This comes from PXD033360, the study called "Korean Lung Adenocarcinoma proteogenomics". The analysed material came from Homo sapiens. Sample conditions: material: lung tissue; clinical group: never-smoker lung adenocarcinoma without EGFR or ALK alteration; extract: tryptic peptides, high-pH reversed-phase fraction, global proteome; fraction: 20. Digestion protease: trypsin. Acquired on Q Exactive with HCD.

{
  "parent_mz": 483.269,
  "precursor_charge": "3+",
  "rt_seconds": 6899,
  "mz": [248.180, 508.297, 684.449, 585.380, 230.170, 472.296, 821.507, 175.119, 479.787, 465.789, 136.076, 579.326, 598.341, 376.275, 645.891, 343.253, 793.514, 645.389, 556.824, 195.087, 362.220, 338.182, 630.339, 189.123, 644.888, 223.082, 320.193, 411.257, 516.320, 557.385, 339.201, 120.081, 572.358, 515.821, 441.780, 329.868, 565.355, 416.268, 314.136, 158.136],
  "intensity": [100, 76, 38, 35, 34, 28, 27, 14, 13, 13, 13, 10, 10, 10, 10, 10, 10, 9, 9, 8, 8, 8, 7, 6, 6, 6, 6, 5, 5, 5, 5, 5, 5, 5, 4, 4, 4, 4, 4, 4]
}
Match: (+229.16)-LELVHHGPM(+15.99)AV
Confidence in the match: 0.98
Mods: a TMT 6/10/11-plex tag on the N-terminus and oxidation on M9
Elemental formula: C62[13C]4H107N16[15N]O17S
Intensity explained: 53%
Bond coverage: 9 of 10
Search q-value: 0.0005
Protein match: Dipeptidyl peptidase 1 (CTSC, P53634)
Residues: 362-372
Taxon: Homo sapiens
Observed mass: 1446.785 Da
Residues the ladder does not order: A10-V11
Peaks accounted for:
189.123 y2
343.253 b1
472.296 b2
585.380 b3
684.449 b4
821.507 b5
411.257 b5++
479.787 b6++
508.297 b7++
556.824 b8++
630.339 b9++
557.385 a3
793.514 a5
195.087 internal HG
230.170 tag ion